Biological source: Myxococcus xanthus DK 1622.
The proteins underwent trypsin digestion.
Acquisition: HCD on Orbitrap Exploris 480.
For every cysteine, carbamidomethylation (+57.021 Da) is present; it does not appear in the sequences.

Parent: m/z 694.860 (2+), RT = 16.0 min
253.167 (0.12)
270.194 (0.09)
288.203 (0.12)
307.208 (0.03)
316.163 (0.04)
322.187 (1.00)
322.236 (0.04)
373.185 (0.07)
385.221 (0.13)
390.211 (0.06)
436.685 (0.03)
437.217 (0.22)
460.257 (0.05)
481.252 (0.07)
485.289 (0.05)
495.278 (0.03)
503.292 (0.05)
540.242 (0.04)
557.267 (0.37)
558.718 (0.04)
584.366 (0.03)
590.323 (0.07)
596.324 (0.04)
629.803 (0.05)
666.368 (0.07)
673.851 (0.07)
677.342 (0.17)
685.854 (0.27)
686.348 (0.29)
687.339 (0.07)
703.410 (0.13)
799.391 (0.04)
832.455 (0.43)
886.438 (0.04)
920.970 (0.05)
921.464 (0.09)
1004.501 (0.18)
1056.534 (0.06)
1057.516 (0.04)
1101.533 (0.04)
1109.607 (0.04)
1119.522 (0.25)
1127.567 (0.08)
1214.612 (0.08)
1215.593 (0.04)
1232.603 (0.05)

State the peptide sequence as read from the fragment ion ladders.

The precursor, m/z 694.860 with charge state 2+, has neutral mass 1387.705 Da.

From a start of water plus a proton (19.018), the y ions read from the C-terminal end:
y? 390.211: +371.193 = a gap of unknown composition
y? 503.292: +113.081 = L/I
y? 590.323: +87.031 = S
y? 703.410: +113.087 = L/I
y? 832.455: +129.045 = E
y? 1004.501: +172.046 = a gap that may be D + G (this step gives no order)
y? 1119.522: +115.021 = D
From the last y ion up to MH+: 269.19 = a gap that may be L/I + R (this step gives no order)

b series from the N-terminal end, starting value H+ (1.007):
b2 270.194: +269.187 = a gap that may be L/I + R (this step gives no order)
b3 385.221: +115.027 = D
b5 557.267: +172.046 = a gap that may be D + G (this step gives no order)
b7 799.391: +242.124 = a gap that may be E + L/I, or K + N (this step gives no order)
b8 886.438: +87.047 = S
b10 1056.534: +170.096 = a gap that may be A + V, or G + L/I (this step gives no order)
b11 1127.567: +71.033 = A
b12 1214.612: +87.045 = S
From the end of the b ladder to the whole peptide (MH+, less water): 156.09 = R

The complement of y 390.211 lies 57.03 from b 1056.534: G

From these steps alone: <gap 269.187>D<gap 172.046>ELSLGASR. Each L may be isoleucine.

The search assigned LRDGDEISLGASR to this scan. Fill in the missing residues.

269.187: LR, 269.185 by calculation
172.046: GD, 172.048 by calculation
Calculated mass 1387.706 Da; observed 1387.705 Da.

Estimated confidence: 99%
Explained peaks: b2-NH3+ 253.167, b2+ 270.194, y3-NH3+ 316.163, y4-NH3+ 373.185, b3+ 385.221, y4+ 390.211, y5-H2O+ 485.289, y5+ 503.292, b5-NH3+ 540.242, b5+ 557.267, y6+ 590.323, y12-NH3++ 629.803, prec-H2O++ 685.854, prec-NH3++ 686.348, y7+ 703.410, b7+ 799.391, y8+ 832.455, b8+ 886.438, y10+ 1004.501, b10+ 1056.534, y11-H2O+ 1101.533, y11+ 1119.522, b11+ 1127.567, b12+ 1214.612